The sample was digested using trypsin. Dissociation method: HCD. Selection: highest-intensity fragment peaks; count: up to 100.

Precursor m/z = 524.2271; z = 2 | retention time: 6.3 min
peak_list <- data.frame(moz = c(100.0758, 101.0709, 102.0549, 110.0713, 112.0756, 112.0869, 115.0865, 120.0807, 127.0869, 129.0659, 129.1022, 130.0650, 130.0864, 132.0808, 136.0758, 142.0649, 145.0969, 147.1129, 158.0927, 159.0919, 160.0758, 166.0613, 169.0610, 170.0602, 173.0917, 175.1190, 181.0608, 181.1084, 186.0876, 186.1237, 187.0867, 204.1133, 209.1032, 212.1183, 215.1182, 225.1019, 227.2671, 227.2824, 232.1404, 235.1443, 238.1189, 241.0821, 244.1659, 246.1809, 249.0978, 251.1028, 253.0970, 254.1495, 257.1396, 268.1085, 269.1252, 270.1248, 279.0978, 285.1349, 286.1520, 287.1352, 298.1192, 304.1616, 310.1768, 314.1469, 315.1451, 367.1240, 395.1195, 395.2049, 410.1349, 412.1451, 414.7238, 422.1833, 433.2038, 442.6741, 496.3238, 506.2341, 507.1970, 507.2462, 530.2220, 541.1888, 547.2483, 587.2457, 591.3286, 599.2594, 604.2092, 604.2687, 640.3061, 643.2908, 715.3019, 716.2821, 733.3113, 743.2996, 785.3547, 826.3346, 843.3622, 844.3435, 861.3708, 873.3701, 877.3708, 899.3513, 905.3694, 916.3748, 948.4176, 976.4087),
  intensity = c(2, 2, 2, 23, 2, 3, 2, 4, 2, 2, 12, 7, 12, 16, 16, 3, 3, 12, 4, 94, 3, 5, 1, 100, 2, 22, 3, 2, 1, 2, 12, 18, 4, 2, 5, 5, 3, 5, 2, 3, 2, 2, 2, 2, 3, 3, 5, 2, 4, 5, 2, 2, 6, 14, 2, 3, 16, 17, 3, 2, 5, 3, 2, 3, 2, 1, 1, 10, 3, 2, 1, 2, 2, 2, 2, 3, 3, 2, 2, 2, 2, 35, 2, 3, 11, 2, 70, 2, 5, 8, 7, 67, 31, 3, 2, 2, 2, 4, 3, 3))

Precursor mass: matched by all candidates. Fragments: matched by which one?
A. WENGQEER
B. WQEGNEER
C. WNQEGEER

WQEGNEER, labeled B. Matches (b and y ions) = 4 for A, 8 for B and 4 for C.

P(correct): 0.99
What each peak is: 101.0709 [imm. Q], 102.0549 [imm. E], 112.0869 [imm. R-NH3], 158.0927 [y1-NH3], 159.0919 [imm. W], 175.1190 [y1], 286.1520 [y2-H2O], 287.1352 [y2-NH3], 298.1192 [b2-NH3], 304.1616 [y2], 315.1451 [b2], 422.1833 [y7-H2O^2], 433.2038 [y3], 530.2220 [y4-NH3], 547.2483 [y4], 587.2457 [y5-NH3], 604.2687 [y5], 715.3019 [y6-H2O], 716.2821 [y6-NH3], 733.3113 [y6], 843.3622 [y7-H2O], 844.3435 [y7-NH3], 861.3708 [y7]